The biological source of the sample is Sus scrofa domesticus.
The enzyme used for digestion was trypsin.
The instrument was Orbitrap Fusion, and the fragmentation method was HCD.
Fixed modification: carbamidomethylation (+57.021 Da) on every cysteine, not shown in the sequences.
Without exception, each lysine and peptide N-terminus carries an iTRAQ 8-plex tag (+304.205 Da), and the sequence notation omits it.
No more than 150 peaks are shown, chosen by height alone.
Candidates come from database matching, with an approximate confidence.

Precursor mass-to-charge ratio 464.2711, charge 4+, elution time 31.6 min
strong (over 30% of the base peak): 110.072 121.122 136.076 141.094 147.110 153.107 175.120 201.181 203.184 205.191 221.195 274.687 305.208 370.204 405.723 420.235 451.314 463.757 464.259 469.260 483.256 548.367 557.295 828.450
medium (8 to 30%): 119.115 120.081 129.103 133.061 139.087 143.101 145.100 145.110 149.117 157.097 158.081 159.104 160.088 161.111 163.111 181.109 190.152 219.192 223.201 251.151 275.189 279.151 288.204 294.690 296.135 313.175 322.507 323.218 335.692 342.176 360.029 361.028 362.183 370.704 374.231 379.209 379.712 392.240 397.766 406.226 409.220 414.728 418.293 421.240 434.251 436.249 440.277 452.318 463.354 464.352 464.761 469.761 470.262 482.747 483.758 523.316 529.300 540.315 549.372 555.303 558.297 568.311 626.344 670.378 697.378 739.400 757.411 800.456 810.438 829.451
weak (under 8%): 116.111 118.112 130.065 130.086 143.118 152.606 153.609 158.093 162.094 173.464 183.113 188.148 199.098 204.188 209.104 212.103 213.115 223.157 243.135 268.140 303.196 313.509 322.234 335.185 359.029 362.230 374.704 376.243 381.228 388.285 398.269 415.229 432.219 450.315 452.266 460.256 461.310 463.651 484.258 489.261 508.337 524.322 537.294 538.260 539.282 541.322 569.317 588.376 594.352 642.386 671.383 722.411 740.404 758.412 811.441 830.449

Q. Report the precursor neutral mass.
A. A neutral mass of 1853.055 Da follows from (m/z − 1.00728) × 4.

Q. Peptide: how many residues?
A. 11 residues long.

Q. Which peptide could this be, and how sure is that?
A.
1. DHISAHLEVPK (confidence 99%)

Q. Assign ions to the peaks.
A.
110.07	H immonium
116.11	tag reporter
118.11	tag reporter
119.12	tag reporter
121.12	tag reporter
274.69	y2²⁺
275.19	y2²⁺ isotope
279.15	b2²⁺
296.14	int. SAH
322.51	b6³⁺
335.69	b3²⁺
370.20	b4-H2O²⁺
370.70	b4-H2O²⁺ isotope
379.21	b4²⁺
379.71	b4²⁺ isotope
392.24	a1
405.72	b5-H2O²⁺
406.23	b5-H2O²⁺ isotope
409.22	int. HISA
414.73	b5²⁺
415.23	b5²⁺ isotope
420.24	b1
421.24	b1 isotope
451.31	y1
452.32	y1 isotope
483.26	b6²⁺
483.76	b6²⁺ isotope
484.26	b6²⁺ 2nd isotope
529.30	a2
539.28	b2-H2O
548.37	y2
549.37	y2 isotope
557.30	b2
558.30	b2 isotope
642.39	a3
670.38	b3
671.38	b3 isotope
739.40	b4-H2O
740.40	b4-H2O isotope
757.41	b4
758.41	b4 isotope
800.46	a5
810.44	b5-H2O
811.44	b5-H2O isotope
828.45	b5
829.45	b5 isotope
830.45	b5 2nd isotope

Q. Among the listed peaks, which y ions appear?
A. y1 and y2.